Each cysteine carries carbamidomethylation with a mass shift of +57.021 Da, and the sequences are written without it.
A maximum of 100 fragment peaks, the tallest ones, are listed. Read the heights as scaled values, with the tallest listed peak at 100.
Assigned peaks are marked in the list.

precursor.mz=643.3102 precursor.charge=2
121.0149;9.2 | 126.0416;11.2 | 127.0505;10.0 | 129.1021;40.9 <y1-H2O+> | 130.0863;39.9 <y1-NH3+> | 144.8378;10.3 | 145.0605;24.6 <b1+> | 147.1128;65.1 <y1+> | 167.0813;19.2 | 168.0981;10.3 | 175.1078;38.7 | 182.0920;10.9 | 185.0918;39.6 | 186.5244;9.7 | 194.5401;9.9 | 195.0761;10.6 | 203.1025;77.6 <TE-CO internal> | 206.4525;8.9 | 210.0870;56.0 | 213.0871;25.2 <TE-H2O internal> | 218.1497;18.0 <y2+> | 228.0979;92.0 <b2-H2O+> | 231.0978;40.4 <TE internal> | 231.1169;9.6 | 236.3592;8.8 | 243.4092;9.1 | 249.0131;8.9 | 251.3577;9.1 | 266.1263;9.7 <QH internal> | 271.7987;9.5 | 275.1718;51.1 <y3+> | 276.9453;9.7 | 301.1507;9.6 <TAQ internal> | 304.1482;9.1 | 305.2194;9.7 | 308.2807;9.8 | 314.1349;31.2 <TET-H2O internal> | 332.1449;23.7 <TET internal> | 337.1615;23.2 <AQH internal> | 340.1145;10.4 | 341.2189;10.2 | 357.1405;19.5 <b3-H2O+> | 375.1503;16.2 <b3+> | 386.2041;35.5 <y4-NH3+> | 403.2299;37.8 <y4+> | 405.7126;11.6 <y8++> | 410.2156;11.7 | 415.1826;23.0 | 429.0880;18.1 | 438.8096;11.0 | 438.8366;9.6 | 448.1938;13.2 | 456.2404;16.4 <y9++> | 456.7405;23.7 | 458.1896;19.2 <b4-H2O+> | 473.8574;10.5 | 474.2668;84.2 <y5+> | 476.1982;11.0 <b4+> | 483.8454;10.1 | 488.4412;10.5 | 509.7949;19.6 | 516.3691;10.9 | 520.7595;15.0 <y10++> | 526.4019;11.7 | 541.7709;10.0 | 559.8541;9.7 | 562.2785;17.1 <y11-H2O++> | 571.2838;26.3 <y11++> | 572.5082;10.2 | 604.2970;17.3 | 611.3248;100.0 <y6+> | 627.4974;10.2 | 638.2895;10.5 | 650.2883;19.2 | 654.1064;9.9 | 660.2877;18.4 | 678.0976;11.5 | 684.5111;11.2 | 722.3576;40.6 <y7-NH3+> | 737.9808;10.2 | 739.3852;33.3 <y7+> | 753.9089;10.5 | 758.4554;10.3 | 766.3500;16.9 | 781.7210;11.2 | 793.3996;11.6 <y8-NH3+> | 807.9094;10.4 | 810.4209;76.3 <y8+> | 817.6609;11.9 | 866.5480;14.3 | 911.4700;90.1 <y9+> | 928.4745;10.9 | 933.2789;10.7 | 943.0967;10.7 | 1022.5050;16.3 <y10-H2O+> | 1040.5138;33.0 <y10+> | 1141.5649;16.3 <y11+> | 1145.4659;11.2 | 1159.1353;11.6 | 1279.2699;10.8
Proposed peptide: [Carbamyl]-TTETAQHAQGAK
Assignment confidence: near certain, 99%
Elemental formula: C51H84N18O21; Calculated mass: 1284.6058 Da; Cleavages seen: 11 of 11; From protein: Ferrochelatase, mitochondrial (FECH, P22830); Position in protein: 46-57; Protein's organism: Homo sapiens; Stretches of unproven order: none

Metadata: Sample source (organism): Homo sapiens. MS/MS fragmentation: HCD.